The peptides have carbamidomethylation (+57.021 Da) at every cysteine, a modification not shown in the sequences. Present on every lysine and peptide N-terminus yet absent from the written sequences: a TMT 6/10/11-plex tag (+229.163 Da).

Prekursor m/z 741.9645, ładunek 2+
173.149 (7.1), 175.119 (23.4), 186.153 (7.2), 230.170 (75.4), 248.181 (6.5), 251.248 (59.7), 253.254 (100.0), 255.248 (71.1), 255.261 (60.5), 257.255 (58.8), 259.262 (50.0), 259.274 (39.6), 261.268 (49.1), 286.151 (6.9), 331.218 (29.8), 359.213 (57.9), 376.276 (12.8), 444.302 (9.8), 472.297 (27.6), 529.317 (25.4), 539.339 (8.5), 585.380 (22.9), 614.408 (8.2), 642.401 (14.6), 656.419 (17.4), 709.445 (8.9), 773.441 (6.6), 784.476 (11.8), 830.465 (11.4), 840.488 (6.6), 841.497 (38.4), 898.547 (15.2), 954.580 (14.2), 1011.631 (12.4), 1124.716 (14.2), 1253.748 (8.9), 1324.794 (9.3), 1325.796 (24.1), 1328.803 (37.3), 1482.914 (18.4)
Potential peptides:
- ELLAQGLLLQR - confident, 99%
Mods: only the fixed ones
Explained intensity: 36%
Bond coverage: 8 of 10
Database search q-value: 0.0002
From protein: Eukaryotic translation initiation factor 3 subunit C (MGAL_10B020145, A0A8B6D4L3)
Position in protein: 601-611
Protein's organism: Mytilus galloprovincialis
Peak assignments: y1 175.119, tag ion 230.170, y2-NH3 286.151, a1 331.218, b1 359.213, a2 444.302, b2 472.297, b3 585.380, b4 656.419, b5 784.476, b6 841.497, y8 898.547, b7 954.580, y9 1011.631, y10 1124.716, prec 1482.914
Probable second peptide in the scan: ELGIMGLYK (2+), giving y1 376.276, b3 529.317, y2 539.339, b4 642.401, y4 709.445, b5 773.441, b6 830.465, y5 840.488

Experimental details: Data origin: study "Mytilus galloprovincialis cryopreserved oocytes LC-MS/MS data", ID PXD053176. Sample origin: Mytilus galloprovincialis. Conditions of this sample: material: oocytes; multiplexed conditions: seawater control, DMSO 1.5 M, ethylene glycol 1.5 M, each cryoprotectant with flash freezing or monitored slow freezing; fraction: 7. Protein cleavage by trypsin. The mass spectrometer used for acquisition was LTQ Orbitrap Elite.